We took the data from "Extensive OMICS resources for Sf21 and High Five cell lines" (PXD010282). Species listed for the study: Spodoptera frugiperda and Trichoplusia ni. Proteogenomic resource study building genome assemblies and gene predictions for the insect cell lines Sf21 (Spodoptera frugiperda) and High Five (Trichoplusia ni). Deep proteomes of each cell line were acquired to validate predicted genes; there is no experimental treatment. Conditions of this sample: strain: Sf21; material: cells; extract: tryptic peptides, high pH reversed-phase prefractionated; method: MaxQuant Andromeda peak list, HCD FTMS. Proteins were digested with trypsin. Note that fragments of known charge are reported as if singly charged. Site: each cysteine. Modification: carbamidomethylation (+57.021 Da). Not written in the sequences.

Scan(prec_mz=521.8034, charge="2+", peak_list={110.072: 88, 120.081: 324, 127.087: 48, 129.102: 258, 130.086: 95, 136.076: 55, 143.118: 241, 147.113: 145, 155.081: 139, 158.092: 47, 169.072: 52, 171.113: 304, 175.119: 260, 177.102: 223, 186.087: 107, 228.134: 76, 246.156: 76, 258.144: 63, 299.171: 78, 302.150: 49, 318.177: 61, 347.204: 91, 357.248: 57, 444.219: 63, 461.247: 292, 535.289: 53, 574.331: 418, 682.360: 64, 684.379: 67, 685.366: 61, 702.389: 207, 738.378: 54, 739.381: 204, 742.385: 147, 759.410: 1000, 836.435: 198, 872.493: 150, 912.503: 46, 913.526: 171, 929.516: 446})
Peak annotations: y(7) 759.410; y(9) 929.516; y(5) 574.331; b(2) 171.113; y(4) 461.247; y(1) 175.119; a(2) 143.118; y(6) 702.389; y(8) 872.493; y(7)-NH3 742.385; int(GQ) 186.087; y(3) 347.204; int(LGQ) 299.171; y(2) 246.156; int(LN) 228.134; y(6)-H2O 684.379; y(4)-NH3 444.219; y(6)-NH3 685.366; y(1)-NH3 158.092
Leading candidate: LGLGQLNTAR, probability 0.99
Calculated monoisotopic mass: 1041.5931 Da
Precursor mass error: -0.8 ppm
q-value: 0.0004
Observed mass: 1041.592 Da